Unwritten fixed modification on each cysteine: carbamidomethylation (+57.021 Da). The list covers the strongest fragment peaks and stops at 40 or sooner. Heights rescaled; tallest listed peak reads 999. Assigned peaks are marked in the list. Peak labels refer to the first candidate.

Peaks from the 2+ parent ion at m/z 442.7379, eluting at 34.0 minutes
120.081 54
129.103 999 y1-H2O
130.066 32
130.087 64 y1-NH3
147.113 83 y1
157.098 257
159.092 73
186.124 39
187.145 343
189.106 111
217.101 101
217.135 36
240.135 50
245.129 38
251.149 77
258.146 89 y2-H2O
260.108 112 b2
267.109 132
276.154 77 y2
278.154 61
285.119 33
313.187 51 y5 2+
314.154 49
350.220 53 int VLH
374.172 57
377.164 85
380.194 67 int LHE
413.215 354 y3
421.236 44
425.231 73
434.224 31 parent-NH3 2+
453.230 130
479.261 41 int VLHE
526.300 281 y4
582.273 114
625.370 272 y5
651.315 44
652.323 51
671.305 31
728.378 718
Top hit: QMVLHEK
Probability correct: 0.99
PTMs: none
Precursor error: +3.0 ppm
Matched intensity: 48%
Bond coverage: 5 of 6
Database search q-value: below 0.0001
Species: Homo sapiens
Measured neutral mass: 883.461 Da

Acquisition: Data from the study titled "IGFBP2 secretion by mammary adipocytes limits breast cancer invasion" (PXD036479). The biological source of the sample is Homo sapiens. Experimental condition: material: conditioned medium; extract: GFP-trap immunoprecipitation after DTBP cross-linking. Digested with trypsin. Note that the data were acquired on Q Exactive HF with HCD fragmentation.